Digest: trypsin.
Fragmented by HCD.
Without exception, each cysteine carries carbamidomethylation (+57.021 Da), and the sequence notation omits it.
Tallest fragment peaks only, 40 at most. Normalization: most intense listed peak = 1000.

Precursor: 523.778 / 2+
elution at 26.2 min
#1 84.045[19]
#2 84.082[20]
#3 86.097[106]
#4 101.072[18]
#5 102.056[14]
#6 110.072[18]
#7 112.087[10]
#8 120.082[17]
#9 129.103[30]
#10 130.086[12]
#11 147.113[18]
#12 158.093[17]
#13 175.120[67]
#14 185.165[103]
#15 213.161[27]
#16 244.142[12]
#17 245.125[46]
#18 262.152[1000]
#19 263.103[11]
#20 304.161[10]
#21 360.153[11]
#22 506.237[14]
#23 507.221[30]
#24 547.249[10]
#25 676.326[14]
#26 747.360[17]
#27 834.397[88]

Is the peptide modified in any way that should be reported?
No modification to report.

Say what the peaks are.
175.120 y1 +R
547.249 y4 +QED
747.360 y6 +SL
834.397 y7 +S
213.161 b2 +VI
158.093 y1-NH3
185.165 a2
84.045 imm(E-H2O)
86.097 imm(L/I)
101.072 imm(Q)
102.056 imm(E)
112.087 imm(R-NH3)

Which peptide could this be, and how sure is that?
VISSLQEDR (secure)

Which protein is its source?
High affinity immunoglobulin gamma Fc receptor I (FCGR1A, P12314), residues 337 to 345; the same sequence is also encoded elsewhere (other genes: 1).